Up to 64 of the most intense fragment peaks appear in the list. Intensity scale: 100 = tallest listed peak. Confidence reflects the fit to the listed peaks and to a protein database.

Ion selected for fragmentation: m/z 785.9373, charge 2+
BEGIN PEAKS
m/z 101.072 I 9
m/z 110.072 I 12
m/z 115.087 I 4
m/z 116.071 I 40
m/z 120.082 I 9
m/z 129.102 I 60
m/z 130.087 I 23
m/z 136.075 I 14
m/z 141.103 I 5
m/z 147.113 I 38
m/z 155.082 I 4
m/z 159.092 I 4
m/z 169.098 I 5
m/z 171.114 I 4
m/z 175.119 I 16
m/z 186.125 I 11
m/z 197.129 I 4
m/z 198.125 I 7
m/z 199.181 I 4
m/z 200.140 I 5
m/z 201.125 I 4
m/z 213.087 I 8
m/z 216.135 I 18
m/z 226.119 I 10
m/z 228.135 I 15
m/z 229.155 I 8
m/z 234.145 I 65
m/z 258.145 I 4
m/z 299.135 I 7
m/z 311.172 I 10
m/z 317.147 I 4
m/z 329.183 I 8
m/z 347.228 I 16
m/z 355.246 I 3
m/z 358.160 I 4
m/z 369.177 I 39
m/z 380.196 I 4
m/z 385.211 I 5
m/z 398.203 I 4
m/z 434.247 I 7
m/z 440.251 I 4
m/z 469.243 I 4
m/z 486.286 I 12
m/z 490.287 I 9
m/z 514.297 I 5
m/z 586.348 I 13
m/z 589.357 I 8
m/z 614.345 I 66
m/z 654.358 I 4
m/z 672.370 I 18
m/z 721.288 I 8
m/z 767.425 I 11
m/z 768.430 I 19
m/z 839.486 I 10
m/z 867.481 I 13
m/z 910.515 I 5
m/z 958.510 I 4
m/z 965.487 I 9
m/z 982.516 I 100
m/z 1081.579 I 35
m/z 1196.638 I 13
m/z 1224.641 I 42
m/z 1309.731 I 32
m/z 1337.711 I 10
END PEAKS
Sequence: RVVMQPGVDVE(+14.02)ISK
Probability correct: 90%
Modifications: methylation on E11
Error: +3.3 ppm
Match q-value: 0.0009
Source protein: 60S ribosomal protein L9 (NCU02744, Q7SGA6)
Species: Neurospora crassa
Observed mass: 1569.860 Da
Stretches of unproven order: R1-V3, P6-V8
Ion assignments:
ion	m/z
Q immonium	101.072
y1-18	129.102
y1-17	130.087
y1	147.113
int. PG	155.082
int. QP-28	198.125
int. IS	201.125
y2-18	216.135
int. QP	226.119
y2	234.145
y3	347.228
b3	355.246
int. DVE(+14.02)	358.160
int. PGVD	369.177
b8^2+	434.247
b4	486.286
y4	490.287
a5	586.348
y5	589.357
b5	614.345
b8	867.481
b9-17	965.487
b9	982.516
b10	1081.579
b11	1224.641

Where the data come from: The sample was prepared from Neurospora crassa. Sample details: strain: FGSC 2489; genotype: wild type; medium: Vogel's salts, pre-grown on 2% sucrose; treatment: D-galacturonic acid + L-rhamnose; dose: 1 mM each; time: 2 minute. The digest was prepared with trypsin. The instrument was Q Exactive.